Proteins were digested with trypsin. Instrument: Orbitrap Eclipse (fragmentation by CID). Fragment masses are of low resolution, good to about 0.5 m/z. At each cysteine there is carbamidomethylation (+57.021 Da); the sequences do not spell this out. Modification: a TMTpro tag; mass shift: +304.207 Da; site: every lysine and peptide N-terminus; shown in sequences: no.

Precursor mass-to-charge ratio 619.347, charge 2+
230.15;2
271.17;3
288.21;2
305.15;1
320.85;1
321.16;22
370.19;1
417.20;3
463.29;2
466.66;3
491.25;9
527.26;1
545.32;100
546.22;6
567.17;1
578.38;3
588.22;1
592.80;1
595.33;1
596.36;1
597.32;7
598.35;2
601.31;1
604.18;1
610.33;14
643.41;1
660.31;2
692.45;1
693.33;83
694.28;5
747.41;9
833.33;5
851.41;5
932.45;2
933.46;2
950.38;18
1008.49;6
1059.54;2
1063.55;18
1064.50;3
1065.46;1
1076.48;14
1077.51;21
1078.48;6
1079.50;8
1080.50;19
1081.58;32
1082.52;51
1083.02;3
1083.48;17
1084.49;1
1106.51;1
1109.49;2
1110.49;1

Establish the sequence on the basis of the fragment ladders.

With a charge of 2+, the precursor at m/z 619.347 amounts to 1236.679 Da as a neutral molecule.

y series, C-terminal residue first, counted from water plus a proton (19.018):
y2 288.21: +269.19 = a gap that fits L/I + R (order open)
y? 545.32: +257.11 = a gap that fits A + W, or C(+57.02) + P, or E + Q, or R + T (order open)
y? 660.31: +114.99 = D
y? 747.41: +87.10 = S
MH+ minus the last y ion: 490.28 = W with the terminal +304.21

The b-ion series, read from the N-terminus, with a start of 1.007 (one proton):
b1 491.25: +490.24 = W with the terminal +304.21
b2 578.38: +87.13 = S
b3 693.33: +114.95 = D
b5 851.41: +158.08 = a gap that fits A + S, or G + T (order open)
b6 950.38: +98.97 = V
b7 1063.55: +113.17 = L/I
Difference between MH+ less water and the last b ion: 156.13 = R

Result: WSD<gap 158.08>VLR, incomplete where a mass is shown. Each L may be isoleucine.

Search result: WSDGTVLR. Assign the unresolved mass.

GT accounts for the 158.08 gap (calc. 158.069).
Its calculated mass is 1236.679 Da, and the precursor gives 1236.679.

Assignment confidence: confident
Matched peaks:
* 288.21 = y2
* 545.32 = y5
* 660.31 = y6
* 747.41 = y7
* 491.25 = b1
* 578.38 = b2
* 693.33 = b3
* 851.41 = b5
* 950.38 = b6
* 1063.55 = b7
* 271.17 = y2-NH3
* 833.33 = b5-H2O
* 932.45 = b6-H2O
* 610.33 = p-H2O^2
* 546.22 = y5 M+1
* 694.28 = b3 M+1
* 1064.50 = b7 M+1